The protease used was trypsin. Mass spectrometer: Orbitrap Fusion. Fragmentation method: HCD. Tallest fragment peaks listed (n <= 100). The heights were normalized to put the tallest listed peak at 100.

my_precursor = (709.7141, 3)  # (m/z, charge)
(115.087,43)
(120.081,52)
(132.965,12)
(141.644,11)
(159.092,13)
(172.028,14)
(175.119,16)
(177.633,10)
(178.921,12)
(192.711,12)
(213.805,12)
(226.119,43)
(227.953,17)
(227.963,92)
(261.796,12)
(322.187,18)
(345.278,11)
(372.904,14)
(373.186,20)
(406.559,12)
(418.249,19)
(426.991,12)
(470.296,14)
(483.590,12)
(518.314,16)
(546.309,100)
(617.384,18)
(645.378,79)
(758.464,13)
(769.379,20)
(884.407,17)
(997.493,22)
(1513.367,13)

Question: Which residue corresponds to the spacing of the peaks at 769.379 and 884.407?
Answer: The gap comes to 115.028. The residue that fits is aspartate (D), residue mass 115.027.

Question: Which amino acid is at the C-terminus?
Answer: Arginine (R).

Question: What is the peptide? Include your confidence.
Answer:
- [+229.1629]-STQVPQFILDNWFFR, secure

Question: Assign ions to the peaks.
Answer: 120.08 (imm(F)), 159.09 (imm(W)), 175.12 (y(1)), 226.12 (int. PQ), 322.19 (y(2)), 373.19 (int. PQF), 418.25 (b(2)), 518.31 (a(3)), 546.31 (b(3)), 617.38 (a(4)), 645.38 (b(4)), 769.38 (y(5)), 884.41 (y(6)), 997.49 (y(7))

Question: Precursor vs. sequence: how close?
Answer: Referenced to the computed m/z of 709.7123, the error is +2.5 ppm.

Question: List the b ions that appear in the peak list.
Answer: b2, b3 and b4.